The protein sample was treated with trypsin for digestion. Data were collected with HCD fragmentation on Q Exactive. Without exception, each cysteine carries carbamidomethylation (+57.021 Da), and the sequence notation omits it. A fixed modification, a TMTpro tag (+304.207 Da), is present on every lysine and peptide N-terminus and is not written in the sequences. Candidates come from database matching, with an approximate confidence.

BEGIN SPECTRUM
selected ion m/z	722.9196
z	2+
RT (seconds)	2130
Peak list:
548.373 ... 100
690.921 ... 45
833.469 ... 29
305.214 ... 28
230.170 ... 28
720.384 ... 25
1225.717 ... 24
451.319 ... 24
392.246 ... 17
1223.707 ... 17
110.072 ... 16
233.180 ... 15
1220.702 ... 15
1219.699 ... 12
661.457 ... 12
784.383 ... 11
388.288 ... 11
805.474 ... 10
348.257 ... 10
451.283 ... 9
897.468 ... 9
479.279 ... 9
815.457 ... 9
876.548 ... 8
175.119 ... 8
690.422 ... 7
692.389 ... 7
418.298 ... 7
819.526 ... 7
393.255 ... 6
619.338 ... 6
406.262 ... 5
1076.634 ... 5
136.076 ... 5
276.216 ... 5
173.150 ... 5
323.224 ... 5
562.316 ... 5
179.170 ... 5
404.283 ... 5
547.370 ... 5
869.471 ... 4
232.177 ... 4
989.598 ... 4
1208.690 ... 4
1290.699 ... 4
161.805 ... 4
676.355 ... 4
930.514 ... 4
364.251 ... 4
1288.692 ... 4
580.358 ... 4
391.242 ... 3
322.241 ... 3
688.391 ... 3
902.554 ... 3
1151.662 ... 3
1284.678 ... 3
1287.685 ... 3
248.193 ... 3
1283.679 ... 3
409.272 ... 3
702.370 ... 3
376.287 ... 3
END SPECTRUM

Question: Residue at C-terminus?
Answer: K, that is, lysine.

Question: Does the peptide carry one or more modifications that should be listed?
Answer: Yes. Modification list: oxidation on M3.

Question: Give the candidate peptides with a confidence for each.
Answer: SSM[Oxidation]GTLPK
Certainty: 0.99

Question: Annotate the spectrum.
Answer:
* 451.32 = y1
* 548.37 = y2
* 661.46 = y3
* 819.53 = y5
* 392.25 = b1
* 479.28 = b2
* 784.38 = b5
* 897.47 = b6
* 989.60 = y7-CH4SO
* 562.32 = b3-CH4SO
* 619.34 = b4-CH4SO
* 720.38 = b5-CH4SO
* 833.47 = b6-CH4SO
* 364.25 = a1
* 451.28 = a2
* 869.47 = a6
* 690.92 = precursor-CH4SO^2
* 305.21 = cleaved tag

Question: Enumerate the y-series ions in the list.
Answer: y1, y2, y3 and y5.

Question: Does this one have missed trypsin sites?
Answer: The peptide contains none.